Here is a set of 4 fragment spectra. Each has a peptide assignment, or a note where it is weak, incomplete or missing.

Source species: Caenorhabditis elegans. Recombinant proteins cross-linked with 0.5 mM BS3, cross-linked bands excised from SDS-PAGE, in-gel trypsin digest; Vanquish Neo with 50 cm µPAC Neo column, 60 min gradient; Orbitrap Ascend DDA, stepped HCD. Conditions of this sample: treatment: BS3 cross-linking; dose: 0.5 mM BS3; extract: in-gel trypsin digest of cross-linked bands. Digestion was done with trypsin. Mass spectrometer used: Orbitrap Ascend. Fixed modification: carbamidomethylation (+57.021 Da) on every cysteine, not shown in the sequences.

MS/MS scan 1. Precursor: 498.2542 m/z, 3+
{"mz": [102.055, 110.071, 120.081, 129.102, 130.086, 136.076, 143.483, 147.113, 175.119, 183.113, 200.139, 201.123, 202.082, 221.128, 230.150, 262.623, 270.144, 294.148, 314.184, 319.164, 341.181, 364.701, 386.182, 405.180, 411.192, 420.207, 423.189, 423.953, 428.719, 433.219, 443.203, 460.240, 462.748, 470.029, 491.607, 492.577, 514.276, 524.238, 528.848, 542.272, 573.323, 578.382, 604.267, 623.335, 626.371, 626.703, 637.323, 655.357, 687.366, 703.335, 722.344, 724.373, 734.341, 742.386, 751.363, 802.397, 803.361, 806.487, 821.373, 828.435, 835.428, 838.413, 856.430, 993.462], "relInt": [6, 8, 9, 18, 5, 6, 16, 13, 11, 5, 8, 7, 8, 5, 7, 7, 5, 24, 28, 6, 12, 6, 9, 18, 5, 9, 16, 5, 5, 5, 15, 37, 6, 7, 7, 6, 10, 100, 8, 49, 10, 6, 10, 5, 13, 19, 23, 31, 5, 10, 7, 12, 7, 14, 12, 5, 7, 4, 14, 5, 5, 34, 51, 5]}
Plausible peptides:
1) TFHGVISNITEM[Oxidation]K	0.99
Mass error: +1.1 ppm
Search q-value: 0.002
Source protein: Zinc finger protein sdc-3 (sdc-3, P34706)
Measured neutral mass: 1491.741 Da
Cleavage: one end was not made by the enzyme
Order taken from the database: T1-H3
What each peak is: 102.055 (imm(E)) | 110.071 (imm(H)) | 120.081 (imm(F)) | 129.102 (y1-H2O+) | 130.086 (y1-NH3+) | 147.113 (y1+) | 183.113 (internal IS-H2O) | 201.123 (internal IS) | 202.082 (internal SN) | 221.128 (a2+) | 230.150 (y2-CH4SO+) | 262.623 (y4++) | 294.148 (y2+) | 319.164 (y5++) | 386.182 (b3+) | 405.180 (y3-H2O+) | 411.192 (y7-NH3++) | 420.207 (b8-NH3++) | 423.189 (y3+) | 428.719 (b8++) | 443.203 (b4+) | 460.240 (y4-CH4SO+) | 492.577 (parent-NH3+++) | 514.276 (a5+) | 524.238 (y4+) | 542.272 (b5+) | 573.323 (y5-CH4SO+) | 637.323 (y5+) | 655.357 (b6+) | 687.366 (y6-CH4SO+) | 724.373 (b7-H2O+) | 734.341 (y6-NH3+) | 742.386 (b7+) | 751.363 (y6+) | 821.373 (y7-NH3+) | 828.435 (a8+) | 856.430 (b8+)

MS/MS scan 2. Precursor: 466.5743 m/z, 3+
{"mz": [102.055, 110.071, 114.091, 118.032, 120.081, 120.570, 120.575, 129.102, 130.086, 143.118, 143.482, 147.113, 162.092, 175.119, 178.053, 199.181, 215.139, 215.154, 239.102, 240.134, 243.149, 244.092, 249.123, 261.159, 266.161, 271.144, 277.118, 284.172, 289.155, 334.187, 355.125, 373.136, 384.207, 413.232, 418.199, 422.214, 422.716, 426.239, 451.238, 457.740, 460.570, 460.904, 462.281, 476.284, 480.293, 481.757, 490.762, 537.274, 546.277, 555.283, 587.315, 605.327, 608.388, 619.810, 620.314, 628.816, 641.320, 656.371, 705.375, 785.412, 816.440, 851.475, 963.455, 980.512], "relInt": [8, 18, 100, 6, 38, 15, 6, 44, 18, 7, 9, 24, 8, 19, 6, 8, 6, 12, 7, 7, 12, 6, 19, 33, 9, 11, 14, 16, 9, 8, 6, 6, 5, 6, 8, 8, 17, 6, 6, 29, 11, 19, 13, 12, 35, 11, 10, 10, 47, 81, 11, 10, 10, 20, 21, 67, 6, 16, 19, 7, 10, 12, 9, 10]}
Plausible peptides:
1) [Acetyl]-VFEENEKPVHK	0.85
Mass error: +1.7 ppm
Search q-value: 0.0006
Source protein: Zinc finger protein sdc-3 (sdc-3, P34706)
Measured neutral mass: 1396.701 Da
Order taken from the database: N5-E6, P8-V9
What each peak is: 102.055 (imm(E)) | 110.071 (imm(H)) | 114.091 (a1+) | 120.081 (imm(F)) | 129.102 (y1-H2O+) | 130.086 (y1-NH3+) | 147.113 (y1+) | 244.092 (internal EN) | 249.123 (internal FE-CO) | 261.159 (a2+) | 266.161 (y2-H2O+) | 271.144 (b2-H2O+) | 277.118 (internal FE) | 284.172 (y2+) | 289.155 (b2+) | 334.187 (internal PVH) | 355.125 (internal EEN-H2O) | 373.136 (internal EEN) | 418.199 (b3+) | 426.239 (y7++) | 460.570 (parent-H2O+++) | 462.281 (y4-H2O+) | 480.293 (y4+) | 481.757 (y8-H2O++) | 490.762 (y8++) | 546.277 (y9-H2O++) | 555.283 (y9++) | 608.388 (y5+) | 619.810 (y10-H2O++) | 620.314 (y10-H2O++ 13C) | 628.816 (y10++) | 851.475 (y7+) | 980.512 (y8+)

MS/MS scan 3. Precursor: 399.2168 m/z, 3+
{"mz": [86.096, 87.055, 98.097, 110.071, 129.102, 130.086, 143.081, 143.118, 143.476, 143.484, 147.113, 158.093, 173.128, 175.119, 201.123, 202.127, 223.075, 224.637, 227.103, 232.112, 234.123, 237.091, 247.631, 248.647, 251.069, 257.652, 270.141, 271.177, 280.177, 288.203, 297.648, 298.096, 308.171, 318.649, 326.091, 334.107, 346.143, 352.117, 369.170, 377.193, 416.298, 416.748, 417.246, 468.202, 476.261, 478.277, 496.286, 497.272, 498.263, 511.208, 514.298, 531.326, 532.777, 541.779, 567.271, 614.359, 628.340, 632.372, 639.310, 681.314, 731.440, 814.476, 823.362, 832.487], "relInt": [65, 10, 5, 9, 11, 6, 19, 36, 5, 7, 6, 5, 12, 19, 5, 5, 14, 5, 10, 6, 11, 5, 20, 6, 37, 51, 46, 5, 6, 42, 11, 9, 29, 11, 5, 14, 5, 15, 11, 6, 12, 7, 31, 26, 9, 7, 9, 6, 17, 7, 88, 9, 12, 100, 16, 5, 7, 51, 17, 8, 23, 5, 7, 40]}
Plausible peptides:
1) ISM[Dioxidation]TVTDRIK	0.90
Mass error: +0.6 ppm
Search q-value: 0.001
Source protein: Zinc finger protein sdc-3 (sdc-3, P34706)
Measured neutral mass: 1194.629 Da
Order taken from the database: R8-I9
What each peak is: 86.096 (imm(L/I)) | 129.102 (y1-H2O+) | 130.086 (y1-NH3+) | 147.113 (y1+) | 173.128 (a2+) | 201.123 (b2+) | 223.075 (internal SM[Dioxidation]-CO) | 251.069 (internal SM[Dioxidation]) | 257.652 (y4-NH3++) | 334.107 (internal SM[Dioxidation]T-H2O) | 346.143 (b3-H2O+) | 352.117 (internal SM[Dioxidation]T) | 416.298 (y3+) | 416.748 (y7++) | 498.263 (y8++) | 514.298 (y4-NH3+) | 531.326 (y4+) | 532.777 (y9-H2O++) | 541.779 (y9++) | 614.359 (y5-H2O+) | 632.372 (y5+) | 731.440 (y6+) | 814.476 (y7-H2O+) | 832.487 (y7+)

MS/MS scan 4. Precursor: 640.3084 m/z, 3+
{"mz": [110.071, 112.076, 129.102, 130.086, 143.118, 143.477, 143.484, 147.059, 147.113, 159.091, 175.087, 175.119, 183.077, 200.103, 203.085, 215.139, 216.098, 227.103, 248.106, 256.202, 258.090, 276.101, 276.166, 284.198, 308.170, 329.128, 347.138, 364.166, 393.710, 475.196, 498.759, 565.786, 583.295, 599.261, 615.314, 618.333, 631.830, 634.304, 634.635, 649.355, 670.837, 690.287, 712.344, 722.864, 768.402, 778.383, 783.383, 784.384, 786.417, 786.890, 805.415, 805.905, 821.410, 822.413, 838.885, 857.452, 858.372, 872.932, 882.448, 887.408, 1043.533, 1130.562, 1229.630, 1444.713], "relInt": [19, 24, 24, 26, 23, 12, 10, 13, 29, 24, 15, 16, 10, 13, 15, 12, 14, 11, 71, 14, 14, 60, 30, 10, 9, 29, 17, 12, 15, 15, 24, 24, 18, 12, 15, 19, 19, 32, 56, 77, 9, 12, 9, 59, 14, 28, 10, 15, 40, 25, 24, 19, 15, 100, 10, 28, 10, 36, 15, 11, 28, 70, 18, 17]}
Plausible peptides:
1) [Carbamyl]-MTAQSQVSWAHPEYIK	0.80
Measured neutral mass: 1917.903 Da
What each peak is: 110.071 (imm(H)) | 129.102 (y1-H2O+) | 130.086 (y1-NH3+) | 147.059 (a1+) | 147.113 (y1+) | 159.091 (imm(W)) | 200.103 (internal AQ) | 216.098 (internal QS) | 227.103 (internal PE) | 248.106 (a2+) | 258.090 (b2-H2O+) | 276.101 (b2+) | 329.128 (b3-H2O+) | 347.138 (b3+) | 393.710 (y6++) | 475.196 (b4+) | 565.786 (y9++) | 615.314 (y10++) | 634.304 (parent-H2O+++) | 634.635 (parent-NH3+++) | 649.355 (y5+) | 670.837 (y11-NH3++) | 690.287 (b6+) | 722.864 (y12++) | 768.402 (y6-H2O+) | 778.383 (y13-NH3++) | 786.417 (y6+) | 786.890 (y13++) | 822.413 (y14++) | 857.452 (y7+) | 858.372 (b8-H2O+) | 872.932 (y15++) | 1043.533 (y8+) | 1130.562 (y9+) | 1229.630 (y10+) | 1444.713 (y12+)